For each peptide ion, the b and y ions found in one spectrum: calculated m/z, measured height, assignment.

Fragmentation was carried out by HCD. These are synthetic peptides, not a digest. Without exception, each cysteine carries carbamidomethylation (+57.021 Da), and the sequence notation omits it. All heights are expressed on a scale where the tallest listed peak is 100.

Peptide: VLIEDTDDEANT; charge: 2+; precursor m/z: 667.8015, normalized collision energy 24
-----
120.066,19% [y1]
213.160,100% [b2]
234.108,35% [y2]
305.146,5% [y3]
326.244,22% [b3]
434.188,1% [y4]
455.286,15% [b4]
570.313,8% [b5]
671.361,6% [b6]
765.290,1% [y7]
786.388,9% [b7]
880.317,1% [y8]
901.415,17% [b8]
1009.359,2% [y9]
1030.458,32% [b9]
1101.495,24% [b10]
1122.443,3% [y10]
1215.538,6% [b11]
-----

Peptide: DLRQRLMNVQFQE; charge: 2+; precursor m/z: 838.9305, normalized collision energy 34
-----
148.060,8% [y1]
229.118,3% [b2]
385.219,6% [b3]
423.187,6% [y3]
514.277,6% [b8²⁺]
551.246,1% [y4]
563.811,5% [b9²⁺]
627.840,15% [b10²⁺]
669.379,3% [b5]
701.375,6% [b11²⁺]
724.875,2% [y11²⁺]
765.404,14% [b12²⁺]
781.417,100% [y12²⁺]
1126.615,2% [b9]
1164.583,2% [y9]
1292.642,3% [y10]
-----

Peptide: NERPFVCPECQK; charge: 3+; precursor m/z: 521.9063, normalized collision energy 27
-----
147.113,2% [y1]
244.093,3% [b2]
249.127,1% [b4²⁺]
275.171,1% [y2]
322.661,3% [b5²⁺]
331.152,18% [y5²⁺]
372.195,7% [b6²⁺]
400.194,4% [b3]
411.168,14% [y6²⁺]
435.202,7% [y3]
452.211,9% [b7²⁺]
460.702,1% [y7²⁺]
497.247,1% [b4]
564.245,5% [y4]
582.762,1% [y9²⁺]
644.315,27% [b5]
660.813,11% [y10²⁺]
661.297,100% [y5]
725.334,6% [y11²⁺]
743.383,45% [b6]
821.328,15% [y6]
903.414,5% [b7]
920.396,1% [y7]
-----

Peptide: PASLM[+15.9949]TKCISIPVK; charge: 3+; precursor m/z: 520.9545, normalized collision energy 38
-----
147.113,63% [y1]
169.097,29% [b2]
246.181,14% [y2]
256.129,12% [b3]
343.234,100% [y3]
369.213,8% [b4]
453.215,4% [b8²⁺]
456.318,5% [y4]
516.249,9% [b5]
523.307,4% [y9²⁺]
543.350,10% [y5]
553.273,7% [b10²⁺]
596.825,5% [y10²⁺]
609.815,3% [b11²⁺]
653.367,3% [y11²⁺]
656.434,6% [y6]
696.883,5% [y12²⁺]
732.402,5% [y13²⁺]
745.391,3% [b7]
816.465,14% [y7]
905.422,4% [b8]
1018.506,3% [b9]
1045.607,4% [y9]
1105.538,4% [b10]
-----

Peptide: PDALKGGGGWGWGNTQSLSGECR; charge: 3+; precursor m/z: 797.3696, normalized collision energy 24
-----
175.119,7% [y1]
213.087,12% [b2]
284.124,17% [b3]
335.150,18% [y2]
397.208,14% [b4]
464.192,5% [y3]
468.714,5% [y8²⁺]
498.749,6% [b11²⁺]
519.238,11% [y9²⁺]
521.214,37% [y4]
525.303,12% [b5]
582.325,3% [b6]
591.788,17% [b12²⁺]
604.770,8% [y11²⁺]
608.246,74% [y5]
620.299,11% [b13²⁺]
677.320,24% [b14²⁺]
696.367,4% [b8]
697.810,18% [y12²⁺]
721.330,39% [y6]
726.320,10% [y13²⁺]
727.844,25% [b15²⁺]
753.389,10% [b9]
791.873,20% [b16²⁺]
808.362,100% [y7]
819.360,6% [y14²⁺]
835.390,18% [b17²⁺]
891.932,6% [b18²⁺]
933.403,5% [y18²⁺]
935.448,5% [b19²⁺]
936.420,44% [y8]
939.468,20% [b10]
996.490,30% [b11]
997.450,19% [y19²⁺]
1028.480,5% [b21²⁺]
1037.468,26% [y9]
1053.992,6% [y20²⁺]
1089.511,11% [y21²⁺]
1147.024,9% [y22²⁺]
1151.511,13% [y10]
1182.569,19% [b12]
1208.532,35% [y11]
1239.591,11% [b13]
1353.633,9% [b14]
1454.681,4% [b15]
-----

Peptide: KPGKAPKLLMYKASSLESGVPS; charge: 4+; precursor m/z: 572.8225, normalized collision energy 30
-----
106.050,1% [y1]
203.103,100% [y2]
226.155,2% [b2]
283.176,1% [b3]
302.171,1% [y3]
354.232,1% [b7²⁺]
410.774,2% [b8²⁺]
411.271,1% [b4]
467.316,3% [b9²⁺]
482.309,1% [b5]
532.836,3% [b10²⁺]
534.313,1% [b15³⁺]
572.008,1% [b16³⁺]
579.361,1% [b6]
614.368,3% [b11²⁺]
615.022,3% [b17³⁺]
644.033,2% [b18³⁺]
663.040,8% [b19³⁺]
669.371,1% [y19³⁺]
678.415,1% [b12²⁺]
688.378,1% [y20³⁺]
696.062,1% [b20³⁺]
707.456,1% [b7]
713.934,1% [b13²⁺]
800.966,1% [b15²⁺]
857.508,2% [b16²⁺]
922.029,3% [b17²⁺]
933.624,1% [b9]
965.545,1% [b18²⁺]
994.056,19% [b19²⁺]
1064.665,1% [b10]
1227.728,1% [b11]
-----

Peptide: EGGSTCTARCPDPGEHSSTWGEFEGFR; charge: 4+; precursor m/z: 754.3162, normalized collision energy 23
-----
175.119,5% [y1]
187.071,11% [b2]
322.187,2% [y2]
328.164,19% [y5²⁺]
379.209,32% [y3]
421.196,7% [y7²⁺]
460.698,2% [b9²⁺]
508.251,28% [y4]
514.235,3% [y8²⁺]
574.922,8% [y15³⁺]
645.615,9% [y17³⁺]
646.753,12% [b12²⁺]
655.320,37% [y5]
720.321,6% [y12²⁺]
774.671,18% [y20³⁺]
784.362,14% [y6]
808.354,28% [y21³⁺]
841.384,33% [y7]
861.697,31% [y22³⁺]
861.879,100% [y15²⁺]
895.380,19% [y23³⁺]
919.392,5% [y16²⁺]
920.389,4% [b9]
924.391,6% [y24³⁺]
943.398,9% [y25³⁺]
962.405,10% [y26³⁺]
967.919,22% [y17²⁺]
1027.463,7% [y8]
1047.934,4% [y18²⁺]
1128.511,3% [y9]
1215.543,4% [y10]
1302.575,4% [y11]
-----

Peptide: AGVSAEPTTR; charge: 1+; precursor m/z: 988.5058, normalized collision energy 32
-----
175.119,22% [y1]
276.167,6% [y2]
386.203,2% [b5]
474.267,100% [y4]
515.246,6% [b6]
603.310,3% [y5]
674.347,4% [y6]
713.346,2% [b8]
761.379,3% [y7]
814.394,3% [b9]
-----

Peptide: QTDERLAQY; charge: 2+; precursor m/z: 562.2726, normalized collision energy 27
-----
182.081,100% [y1]
230.114,20% [b2]
310.140,35% [y2]
345.140,3% [b3]
381.177,8% [y3]
407.706,10% [b7²⁺]
471.736,46% [b8²⁺]
494.261,3% [y4]
630.284,7% [b5]
650.362,18% [y5]
743.368,11% [b6]
779.405,42% [y6]
814.405,56% [b7]
894.432,85% [y7]
942.464,25% [b8]
995.479,36% [y8]
-----

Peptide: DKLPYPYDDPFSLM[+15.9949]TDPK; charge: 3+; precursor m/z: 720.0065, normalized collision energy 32
-----
147.113,9% [y1]
244.129,15% [b2]
244.166,100% [y2]
357.213,21% [b3]
357.695,2% [b6²⁺]
359.193,4% [y3]
454.266,5% [b4]
460.240,8% [y4]
526.260,13% [y9²⁺]
583.774,1% [y10²⁺]
602.780,1% [b10²⁺]
607.276,13% [y5]
617.329,44% [b5]
676.314,1% [b11²⁺]
714.382,4% [b6]
720.360,34% [y6]
771.345,10% [y13²⁺]
807.392,32% [y7]
852.877,2% [y14²⁺]
877.445,2% [b7]
954.460,15% [y8]
992.472,5% [b8]
1051.513,21% [y9]
1107.499,19% [b9]
1166.540,4% [y10]
1281.567,6% [y11]
1351.620,1% [b11]
1438.652,1% [b12]
1444.630,2% [y12]
-----

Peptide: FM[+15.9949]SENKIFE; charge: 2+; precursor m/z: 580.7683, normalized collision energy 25
-----
148.060,29% [y1]
295.129,76% [y2]
408.213,11% [y3]
507.242,14% [b8²⁺]
650.351,10% [y5]
753.324,10% [b6]
866.408,100% [b7]
866.425,100% [y7]
1013.461,19% [y8]
1013.476,19% [b8]
-----